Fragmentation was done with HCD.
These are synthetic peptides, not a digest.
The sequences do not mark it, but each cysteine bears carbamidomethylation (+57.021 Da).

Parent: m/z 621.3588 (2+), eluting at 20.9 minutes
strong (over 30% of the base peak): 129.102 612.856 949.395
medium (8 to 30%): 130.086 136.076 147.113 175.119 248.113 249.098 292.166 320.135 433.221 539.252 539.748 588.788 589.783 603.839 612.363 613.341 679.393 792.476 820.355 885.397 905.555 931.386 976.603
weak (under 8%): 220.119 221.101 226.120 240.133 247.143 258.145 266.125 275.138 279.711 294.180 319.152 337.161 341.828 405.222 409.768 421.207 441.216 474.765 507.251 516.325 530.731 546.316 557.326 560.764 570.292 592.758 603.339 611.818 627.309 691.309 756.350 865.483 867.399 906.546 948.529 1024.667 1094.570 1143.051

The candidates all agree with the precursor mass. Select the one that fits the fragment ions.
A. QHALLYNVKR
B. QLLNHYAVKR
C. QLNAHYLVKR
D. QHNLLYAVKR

Answer: A
The b and y ion matches total 9 for A, 2 for B, 2 for C and 4 for D.

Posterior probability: 0.99
Fragment assignments: 976.603 [y8], 136.076 [immonium Y], 792.476 [y6], 905.555 [y7], 679.393 [y5], 249.098 [b2-NH3], 175.119 [y1], 320.135 [b3-NH3], 433.221 [b4-NH3], 248.113 [b2-H2O], 266.125 [b2], 557.326 [y9++], 319.152 [b3-H2O], 516.325 [y4], 337.161 [b3]